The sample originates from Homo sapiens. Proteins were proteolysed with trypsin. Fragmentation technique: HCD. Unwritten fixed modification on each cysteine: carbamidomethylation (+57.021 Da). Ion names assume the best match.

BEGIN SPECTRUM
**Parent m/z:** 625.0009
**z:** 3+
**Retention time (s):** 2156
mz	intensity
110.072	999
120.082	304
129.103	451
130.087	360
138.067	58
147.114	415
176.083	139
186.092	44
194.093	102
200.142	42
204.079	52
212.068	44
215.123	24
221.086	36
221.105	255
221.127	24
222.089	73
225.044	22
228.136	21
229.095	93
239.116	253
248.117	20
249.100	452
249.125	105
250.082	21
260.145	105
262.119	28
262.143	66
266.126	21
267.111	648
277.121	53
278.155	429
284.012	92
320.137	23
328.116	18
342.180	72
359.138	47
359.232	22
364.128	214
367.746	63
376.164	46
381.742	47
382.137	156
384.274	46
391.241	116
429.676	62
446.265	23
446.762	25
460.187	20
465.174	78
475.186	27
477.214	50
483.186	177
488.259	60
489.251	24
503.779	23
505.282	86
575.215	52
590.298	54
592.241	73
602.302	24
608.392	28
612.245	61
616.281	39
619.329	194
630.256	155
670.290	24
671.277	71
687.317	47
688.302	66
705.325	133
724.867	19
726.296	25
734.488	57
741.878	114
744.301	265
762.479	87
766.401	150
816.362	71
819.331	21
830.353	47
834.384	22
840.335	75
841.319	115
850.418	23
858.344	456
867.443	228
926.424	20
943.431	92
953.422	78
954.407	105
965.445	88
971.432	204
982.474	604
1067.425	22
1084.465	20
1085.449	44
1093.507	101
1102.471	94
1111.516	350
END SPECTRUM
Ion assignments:
  110.072 imm. H
  267.111 internal HE
  982.474 y8
  249.100 internal HE-H2O
  129.103 y1-H2O
  278.155 y2
  147.114 y1
  130.087 y1-NH3
  1111.516 y9
  120.082 imm. F
  239.116 internal HE-CO
  867.443 y7
  364.128 internal HED-H2O
  619.329 y5
  483.186 internal HEDT
  382.137 internal HED
  766.401 y6
  391.241 y3
  741.878 b12^2+
  249.125 internal TF
  260.145 y2-H2O
  1093.507 y9-H2O
  229.095 internal NN
  965.445 y8-NH3
  762.479 b6
  505.282 y4
  342.180 internal NNL
  488.259 y4-NH3
  734.488 a6
  477.214 internal TFNN
  381.742 b6^2+
  376.164 internal FNN
  384.274 b3
  200.142 internal NL-CO
  616.281 y10-NH3^2+
  262.119 internal FN
  608.392 b5-NH3
  446.762 b7^2+ isotope
  602.302 y5-NH3
  489.251 internal FNNL
  850.418 y7-NH3
  503.779 b8^2+
  446.265 b7^2+
  228.136 internal NL
  266.126 internal QH
Interpretation: KVRLQHEDTFNNLMK
Posterior probability: 99%
Precursor error: +7.1 ppm | Intensity explained: 66% | Bonds covered: 10 of 14 | Taxon: Homo sapiens | Order taken from the database: K1-R3, L4-H6